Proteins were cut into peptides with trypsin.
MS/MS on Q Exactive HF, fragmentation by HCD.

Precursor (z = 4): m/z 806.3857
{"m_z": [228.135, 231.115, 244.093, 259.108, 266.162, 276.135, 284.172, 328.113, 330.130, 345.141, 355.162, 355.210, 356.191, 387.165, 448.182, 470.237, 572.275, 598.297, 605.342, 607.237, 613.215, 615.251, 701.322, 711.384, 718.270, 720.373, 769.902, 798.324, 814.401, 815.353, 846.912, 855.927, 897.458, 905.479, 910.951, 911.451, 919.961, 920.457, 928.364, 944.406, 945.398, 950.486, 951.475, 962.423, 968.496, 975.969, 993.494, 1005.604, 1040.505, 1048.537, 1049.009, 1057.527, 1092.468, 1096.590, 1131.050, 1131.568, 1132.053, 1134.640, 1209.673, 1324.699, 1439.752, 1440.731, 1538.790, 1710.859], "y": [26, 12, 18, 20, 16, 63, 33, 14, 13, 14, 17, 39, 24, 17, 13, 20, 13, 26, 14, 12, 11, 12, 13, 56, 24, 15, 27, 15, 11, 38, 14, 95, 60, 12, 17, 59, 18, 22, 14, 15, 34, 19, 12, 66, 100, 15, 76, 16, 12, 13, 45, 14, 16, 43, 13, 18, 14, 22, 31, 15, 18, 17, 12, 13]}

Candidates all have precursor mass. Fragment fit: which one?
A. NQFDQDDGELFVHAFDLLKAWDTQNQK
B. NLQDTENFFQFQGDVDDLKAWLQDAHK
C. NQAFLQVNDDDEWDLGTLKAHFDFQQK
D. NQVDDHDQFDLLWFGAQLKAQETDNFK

Choice B, NLQDTENFFQFQGDVDDLKAWLQDAHK. Ion matches (b and y): 0 for A, 27 for B, 0 for C and 0 for D.

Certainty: 0.99
Peak annotations: 284.172 is y2, 355.210 is y3, 470.237 is y4, 598.297 is y5, 711.384 is y6, 897.458 is y7, 968.496 is y8, 1096.590 is y9, 1209.673 is y10, 605.342 is y10++, 1324.699 is y11, 1439.752 is y12, 720.373 is y12++, 1538.790 is y13, 769.902 is y13++, 1710.859 is y15, 855.927 is y15++, 919.961 is y16++, 993.494 is y17++, 1057.527 is y18++, 1131.050 is y19++, 228.135 is b2, 356.191 is b3, 572.275 is b5, 701.322 is b6, 815.353 is b7, 962.423 is b8, 266.162 is y2-H2O, 950.486 is y8-H2O, 951.475 is y8-NH3, 846.912 is y15-H2O++, 910.951 is y16-H2O++, 911.451 is y16-NH3++, 1049.009 is y18-NH3++, 798.324 is b7-NH3, 944.406 is b8-H2O, 945.398 is b8-NH3, 1092.468 is b9-NH3, 244.093 is int(QD), 276.135 is int(FQ), 330.130 is int(DVD), 345.141 is int(QDT), 448.182 is int(FQGD), 920.457 is y16++ 13C